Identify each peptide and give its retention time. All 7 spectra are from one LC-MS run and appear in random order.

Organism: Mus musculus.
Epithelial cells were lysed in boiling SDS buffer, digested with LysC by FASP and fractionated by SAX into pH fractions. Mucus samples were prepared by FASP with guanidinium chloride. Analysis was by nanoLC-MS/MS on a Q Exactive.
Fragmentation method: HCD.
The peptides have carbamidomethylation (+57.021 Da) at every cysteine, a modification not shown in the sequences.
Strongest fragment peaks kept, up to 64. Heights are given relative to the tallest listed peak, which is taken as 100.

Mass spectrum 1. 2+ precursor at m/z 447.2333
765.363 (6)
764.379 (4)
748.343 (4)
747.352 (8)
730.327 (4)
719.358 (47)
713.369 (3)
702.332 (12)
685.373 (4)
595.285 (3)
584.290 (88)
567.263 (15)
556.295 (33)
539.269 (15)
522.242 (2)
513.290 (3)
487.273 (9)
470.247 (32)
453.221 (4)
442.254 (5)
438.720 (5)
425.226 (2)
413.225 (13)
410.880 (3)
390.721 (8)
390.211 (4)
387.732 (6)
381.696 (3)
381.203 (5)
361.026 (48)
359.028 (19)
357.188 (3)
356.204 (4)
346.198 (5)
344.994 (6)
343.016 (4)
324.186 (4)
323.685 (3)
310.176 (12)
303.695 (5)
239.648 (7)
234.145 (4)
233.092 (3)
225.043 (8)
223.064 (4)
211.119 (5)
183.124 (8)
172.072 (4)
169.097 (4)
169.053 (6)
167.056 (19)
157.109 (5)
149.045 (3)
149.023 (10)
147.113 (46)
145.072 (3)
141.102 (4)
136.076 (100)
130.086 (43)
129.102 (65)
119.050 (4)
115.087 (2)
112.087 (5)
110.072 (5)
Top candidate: RAAGGGNYK
P(correct): 99%
Interpreted peaks: [(147.113, "y1"), (310.176, "y2"), (595.285, "y6"), (356.204, "b4"), (413.225, "b5"), (470.247, "b6"), (584.290, "b7"), (747.352, "b8"), (129.102, "y1-18"), (130.086, "y1-17"), (211.119, "b2-17"), (453.221, "b6-17"), (567.263, "b7-17"), (730.327, "b8-17"), (442.254, "a6"), (556.295, "a7"), (719.358, "a8"), (438.720, "precursor-17(2+)"), (172.072, "int. GN"), (112.087, "R-17 immonium"), (136.076, "Y immonium")]
RT: 2.6 min

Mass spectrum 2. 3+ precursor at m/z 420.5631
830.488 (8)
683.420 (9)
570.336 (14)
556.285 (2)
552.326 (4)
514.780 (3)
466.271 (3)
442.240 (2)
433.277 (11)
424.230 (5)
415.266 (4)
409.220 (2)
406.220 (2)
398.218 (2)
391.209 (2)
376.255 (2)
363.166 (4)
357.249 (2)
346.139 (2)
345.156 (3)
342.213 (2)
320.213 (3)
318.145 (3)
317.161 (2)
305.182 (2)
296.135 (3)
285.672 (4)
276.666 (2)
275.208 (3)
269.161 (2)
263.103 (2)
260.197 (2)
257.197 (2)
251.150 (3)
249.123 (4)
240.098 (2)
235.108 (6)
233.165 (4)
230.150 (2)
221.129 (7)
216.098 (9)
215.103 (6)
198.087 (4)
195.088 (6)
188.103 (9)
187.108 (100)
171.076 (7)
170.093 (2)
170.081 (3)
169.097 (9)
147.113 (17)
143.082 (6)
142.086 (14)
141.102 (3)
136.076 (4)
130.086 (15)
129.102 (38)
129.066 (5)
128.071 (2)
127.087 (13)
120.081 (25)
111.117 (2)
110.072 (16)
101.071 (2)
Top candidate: DVNTFIHGTKK
P(correct): 99%
Interpreted peaks: [(147.113, "y1"), (275.208, "y2"), (376.255, "y3"), (433.277, "y4"), (570.336, "y5"), (285.672, "y5(2+)"), (683.420, "y6"), (342.213, "y6(2+)"), (830.488, "y7"), (466.271, "y8(2+)"), (215.103, "b2"), (129.102, "y1-18"), (130.086, "y1-17"), (257.197, "y2-18"), (415.266, "y4-18"), (552.326, "y5-18"), (276.666, "y5-18(2+)"), (514.780, "y9-17(2+)"), (187.108, "a2"), (188.103, "int. NT-28"), (195.088, "int. HG"), (198.087, "int. NT-18"), (216.098, "int. NT"), (221.129, "int. TF-28"), (230.150, "int. TK"), (249.123, "int. TF"), (251.150, "int. IH"), (296.135, "int. HGT"), (345.156, "int. NTF-18"), (363.166, "int. NTF"), (398.218, "int. FIH"), (409.220, "int. IHGT"), (424.230, "int. HGTK"), (110.072, "H immonium"), (120.081, "F immonium")]
RT: 30.8 min

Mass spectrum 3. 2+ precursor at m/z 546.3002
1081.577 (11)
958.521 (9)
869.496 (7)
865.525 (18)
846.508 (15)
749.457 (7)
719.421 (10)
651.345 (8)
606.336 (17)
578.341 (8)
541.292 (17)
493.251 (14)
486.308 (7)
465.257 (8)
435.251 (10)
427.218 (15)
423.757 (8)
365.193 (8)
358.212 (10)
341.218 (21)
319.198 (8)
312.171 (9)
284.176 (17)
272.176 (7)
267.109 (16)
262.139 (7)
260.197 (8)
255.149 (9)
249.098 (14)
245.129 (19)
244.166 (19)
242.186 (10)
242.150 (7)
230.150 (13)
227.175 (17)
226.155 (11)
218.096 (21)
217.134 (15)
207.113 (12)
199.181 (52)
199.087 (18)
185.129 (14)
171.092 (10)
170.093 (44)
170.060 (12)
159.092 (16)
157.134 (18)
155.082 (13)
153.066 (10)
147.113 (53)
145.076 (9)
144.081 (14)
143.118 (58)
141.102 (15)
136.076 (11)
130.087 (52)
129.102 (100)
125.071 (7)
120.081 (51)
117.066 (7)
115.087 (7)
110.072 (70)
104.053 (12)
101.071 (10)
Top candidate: NMPFLKVDK
P(correct): 95%
Interpreted peaks: [(147.113, "y1"), (262.139, "y2"), (749.457, "y6"), (846.508, "y7"), (423.757, "y7(2+)"), (129.102, "y1-18"), (130.087, "y1-17"), (218.096, "a2"), (104.053, "M immonium"), (120.081, "F immonium")]
RT: 61.8 min

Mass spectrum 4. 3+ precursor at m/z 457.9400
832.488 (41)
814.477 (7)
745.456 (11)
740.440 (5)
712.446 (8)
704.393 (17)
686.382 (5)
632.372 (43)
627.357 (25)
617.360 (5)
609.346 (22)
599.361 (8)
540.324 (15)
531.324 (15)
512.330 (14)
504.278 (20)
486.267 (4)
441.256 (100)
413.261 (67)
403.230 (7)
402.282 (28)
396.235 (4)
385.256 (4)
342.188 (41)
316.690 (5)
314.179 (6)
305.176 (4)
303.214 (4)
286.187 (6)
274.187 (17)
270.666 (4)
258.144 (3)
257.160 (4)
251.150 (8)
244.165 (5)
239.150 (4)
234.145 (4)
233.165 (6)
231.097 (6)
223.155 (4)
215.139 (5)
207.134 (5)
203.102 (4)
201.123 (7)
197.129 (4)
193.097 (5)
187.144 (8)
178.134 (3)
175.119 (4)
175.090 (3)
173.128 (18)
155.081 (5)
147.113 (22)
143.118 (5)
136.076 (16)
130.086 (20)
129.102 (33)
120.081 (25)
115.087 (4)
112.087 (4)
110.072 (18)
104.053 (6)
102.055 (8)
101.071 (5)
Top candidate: RANVVSLTEVRK
P(correct): 99%
Interpreted peaks: [(147.113, "y1"), (303.214, "y2"), (402.282, "y3"), (531.324, "y4"), (632.372, "y5"), (316.690, "y5(2+)"), (745.456, "y6"), (832.488, "y7"), (342.188, "b3"), (441.256, "b4"), (540.324, "b5"), (270.666, "b5(2+)"), (627.357, "b6"), (314.179, "b6(2+)"), (740.440, "b7"), (129.102, "y1-18"), (130.086, "y1-17"), (286.187, "y2-17"), (385.256, "y3-17"), (257.160, "y4-18(2+)"), (814.477, "y7-18"), (609.346, "b6-18"), (305.176, "b6-18(2+)"), (413.261, "a4"), (512.330, "a5"), (599.361, "a6"), (712.446, "a7"), (173.128, "int. SL-28"), (187.144, "int. LT-28"), (197.129, "int. LT-18"), (201.123, "int. SL"), (203.102, "int. TE-28"), (215.139, "int. LT"), (231.097, "int. TE"), (486.267, "int. TEVR"), (102.055, "E immonium"), (112.087, "R-17 immonium")]
RT: 35.1 min

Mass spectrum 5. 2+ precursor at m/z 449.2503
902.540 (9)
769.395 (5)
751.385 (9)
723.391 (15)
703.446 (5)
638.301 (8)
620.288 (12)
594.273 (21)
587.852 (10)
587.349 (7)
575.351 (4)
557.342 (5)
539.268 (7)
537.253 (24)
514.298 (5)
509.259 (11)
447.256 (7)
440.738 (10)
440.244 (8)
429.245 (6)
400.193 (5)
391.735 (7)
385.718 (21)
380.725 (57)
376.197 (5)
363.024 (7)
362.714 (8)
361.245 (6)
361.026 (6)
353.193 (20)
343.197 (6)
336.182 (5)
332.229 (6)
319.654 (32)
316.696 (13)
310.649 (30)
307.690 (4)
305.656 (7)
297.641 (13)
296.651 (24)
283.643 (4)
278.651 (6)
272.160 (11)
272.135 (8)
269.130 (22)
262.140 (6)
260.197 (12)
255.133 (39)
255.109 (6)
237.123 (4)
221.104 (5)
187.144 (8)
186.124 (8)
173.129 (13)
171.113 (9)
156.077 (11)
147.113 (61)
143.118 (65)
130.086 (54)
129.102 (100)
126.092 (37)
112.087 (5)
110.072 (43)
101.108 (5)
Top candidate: DRQHTLK
P(correct): 99%
Interpreted peaks: [(147.113, "y1"), (260.197, "y2"), (361.245, "y3"), (391.735, "y6(2+)"), (272.135, "b2"), (400.193, "b3"), (537.253, "b4"), (269.130, "b4(2+)"), (638.301, "b5"), (319.654, "b5(2+)"), (751.385, "b6"), (376.197, "b6(2+)"), (129.102, "y1-18"), (130.086, "y1-17"), (255.109, "b2-17"), (620.288, "b5-18"), (310.649, "b5-18(2+)"), (509.259, "a4"), (723.391, "a6"), (440.244, "precursor-18(2+)"), (440.738, "precursor-17(2+)"), (101.108, "K immonium"), (110.072, "H immonium"), (112.087, "R-17 immonium")]
RT: 3.1 min

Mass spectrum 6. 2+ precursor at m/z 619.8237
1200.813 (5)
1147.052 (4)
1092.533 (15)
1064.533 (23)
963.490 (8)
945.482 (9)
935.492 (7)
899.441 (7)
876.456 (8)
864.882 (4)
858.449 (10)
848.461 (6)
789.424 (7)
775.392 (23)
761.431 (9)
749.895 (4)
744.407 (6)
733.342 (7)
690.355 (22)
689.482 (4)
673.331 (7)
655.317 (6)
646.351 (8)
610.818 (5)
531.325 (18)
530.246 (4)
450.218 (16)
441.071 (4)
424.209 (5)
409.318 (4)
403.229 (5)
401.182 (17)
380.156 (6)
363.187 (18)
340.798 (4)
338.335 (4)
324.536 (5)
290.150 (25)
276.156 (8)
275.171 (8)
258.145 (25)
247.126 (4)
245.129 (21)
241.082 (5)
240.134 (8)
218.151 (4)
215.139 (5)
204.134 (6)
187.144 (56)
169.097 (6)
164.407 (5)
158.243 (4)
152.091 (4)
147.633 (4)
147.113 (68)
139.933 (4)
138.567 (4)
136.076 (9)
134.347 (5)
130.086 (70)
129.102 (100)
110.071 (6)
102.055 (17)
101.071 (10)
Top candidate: QERLYVSSEK
P(correct): 99%
Interpreted peaks: [(147.113, "y1"), (276.156, "y2"), (363.187, "y3"), (450.218, "y4"), (690.355, "b5"), (789.424, "b6"), (876.456, "b7"), (963.490, "b8"), (1092.533, "b9"), (129.102, "y1-18"), (130.086, "y1-17"), (258.145, "y2-18"), (241.082, "b2-17"), (673.331, "b5-17"), (858.449, "b7-18"), (945.482, "b8-18"), (101.071, "a1"), (761.431, "a6"), (848.461, "a7"), (935.492, "a8"), (1064.533, "a9"), (610.818, "precursor-18(2+)"), (102.055, "E immonium"), (136.076, "Y immonium")]
RT: 18.9 min

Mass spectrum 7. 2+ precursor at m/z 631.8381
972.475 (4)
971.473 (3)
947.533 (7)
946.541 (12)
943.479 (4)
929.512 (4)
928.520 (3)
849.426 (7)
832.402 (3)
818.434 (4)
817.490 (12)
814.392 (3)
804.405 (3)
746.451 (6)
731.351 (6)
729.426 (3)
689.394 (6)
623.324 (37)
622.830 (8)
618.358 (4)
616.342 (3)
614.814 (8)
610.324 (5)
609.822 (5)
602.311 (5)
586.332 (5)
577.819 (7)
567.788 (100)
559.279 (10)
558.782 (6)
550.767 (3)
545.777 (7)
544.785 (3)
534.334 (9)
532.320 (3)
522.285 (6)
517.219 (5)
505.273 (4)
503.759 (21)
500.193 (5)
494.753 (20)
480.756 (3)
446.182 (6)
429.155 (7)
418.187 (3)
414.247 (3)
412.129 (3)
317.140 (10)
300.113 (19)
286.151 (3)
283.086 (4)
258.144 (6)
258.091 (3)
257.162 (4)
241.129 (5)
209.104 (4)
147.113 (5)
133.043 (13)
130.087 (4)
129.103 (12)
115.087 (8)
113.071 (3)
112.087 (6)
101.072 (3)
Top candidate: CREALTTRQK
P(correct): 99%
Interpreted peaks: [(147.113, "y1"), (532.320, "y4"), (746.451, "y6"), (817.490, "y7"), (946.541, "y8"), (317.140, "b2"), (446.182, "b3"), (517.219, "b4"), (731.351, "b6"), (832.402, "b7"), (494.753, "b8(2+)"), (558.782, "b9(2+)"), (129.103, "y1-18"), (130.087, "y1-17"), (257.162, "y2-18"), (258.144, "y2-17"), (414.247, "y3-17"), (616.342, "y5-17"), (729.426, "y6-17"), (928.520, "y8-18"), (929.512, "y8-17"), (300.113, "b2-17"), (429.155, "b3-17"), (500.193, "b4-17"), (814.392, "b7-18"), (971.473, "b8-17"), (133.043, "a1"), (418.187, "a3"), (804.405, "a7"), (622.830, "precursor-18(2+)"), (623.324, "precursor-17(2+)"), (286.151, "int. RE"), (101.072, "Q immonium"), (112.087, "R-17 immonium"), (972.475, "b8-17+i")]
RT: 7.6 min